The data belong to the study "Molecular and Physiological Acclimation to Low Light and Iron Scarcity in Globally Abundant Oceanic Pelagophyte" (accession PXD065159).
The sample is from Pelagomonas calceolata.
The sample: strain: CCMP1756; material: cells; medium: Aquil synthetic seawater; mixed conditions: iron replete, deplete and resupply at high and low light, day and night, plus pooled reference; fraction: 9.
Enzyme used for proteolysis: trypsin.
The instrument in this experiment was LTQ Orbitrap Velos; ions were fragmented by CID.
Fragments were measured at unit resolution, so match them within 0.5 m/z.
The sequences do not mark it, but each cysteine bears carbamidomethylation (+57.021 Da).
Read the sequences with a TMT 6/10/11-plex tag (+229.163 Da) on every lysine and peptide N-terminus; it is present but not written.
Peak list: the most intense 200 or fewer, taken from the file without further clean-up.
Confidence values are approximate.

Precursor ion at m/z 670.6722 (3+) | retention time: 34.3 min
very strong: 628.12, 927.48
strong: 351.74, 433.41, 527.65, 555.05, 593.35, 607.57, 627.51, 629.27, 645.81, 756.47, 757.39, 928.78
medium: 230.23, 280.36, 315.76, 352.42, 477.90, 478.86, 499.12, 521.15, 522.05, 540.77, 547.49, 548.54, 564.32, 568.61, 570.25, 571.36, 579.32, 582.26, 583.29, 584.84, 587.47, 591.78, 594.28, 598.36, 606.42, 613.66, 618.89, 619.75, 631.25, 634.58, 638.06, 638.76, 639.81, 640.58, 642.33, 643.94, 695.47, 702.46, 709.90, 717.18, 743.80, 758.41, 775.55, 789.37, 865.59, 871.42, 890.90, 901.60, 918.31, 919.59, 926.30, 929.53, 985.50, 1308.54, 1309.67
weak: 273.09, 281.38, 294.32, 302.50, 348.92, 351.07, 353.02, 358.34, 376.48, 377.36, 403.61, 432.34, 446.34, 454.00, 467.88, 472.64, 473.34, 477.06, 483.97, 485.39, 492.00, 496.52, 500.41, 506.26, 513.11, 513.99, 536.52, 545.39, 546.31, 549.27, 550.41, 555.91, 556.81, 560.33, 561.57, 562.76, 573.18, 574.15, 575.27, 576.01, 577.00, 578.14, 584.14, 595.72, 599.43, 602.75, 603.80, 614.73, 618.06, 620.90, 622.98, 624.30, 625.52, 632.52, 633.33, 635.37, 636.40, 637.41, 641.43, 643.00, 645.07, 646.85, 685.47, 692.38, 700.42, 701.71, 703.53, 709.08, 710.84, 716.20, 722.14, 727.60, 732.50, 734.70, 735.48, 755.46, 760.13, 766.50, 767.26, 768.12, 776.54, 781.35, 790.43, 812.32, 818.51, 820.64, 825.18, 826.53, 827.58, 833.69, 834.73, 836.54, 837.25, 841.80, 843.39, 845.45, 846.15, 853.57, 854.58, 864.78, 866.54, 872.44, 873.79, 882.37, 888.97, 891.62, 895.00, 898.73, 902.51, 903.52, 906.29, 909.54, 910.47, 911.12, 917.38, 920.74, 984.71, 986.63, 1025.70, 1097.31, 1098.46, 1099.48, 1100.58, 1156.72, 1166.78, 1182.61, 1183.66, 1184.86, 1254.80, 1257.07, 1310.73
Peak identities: 433.41 [y2 +GK], 593.35 [y3 +C], 756.47 [y4 +Y], 871.42 [y5 +D], 985.50 [y6 +N], 1308.54 [y8 +YC], 587.47 [b1 +K], 702.46 [b2 +D], 351.74 [b2^2], 865.59 [b3 +Y], 570.25 [b5^2 +CN], 628.12 [b6^2 +D], 564.32 [y7-H2O^2], 645.81 [y8-H2O^2], 594.28 [y3 13C], 703.53 [b2 13C], 757.39 [y4 13C], 866.54 [b3 13C], 872.44 [y5 13C], 986.63 [y6 13C], 1309.67 [y8 13C]
Leading candidate: KDYCNDYCGK - secure, 99%
Error: -0.4 ppm
Bonds covered: 8 of 9
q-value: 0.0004
Protein: LNR domain-containing protein (PECAL_5P07830, A0A8J2SX39)
Residues: 1109-1118
Protein's organism: Pelagomonas calceolata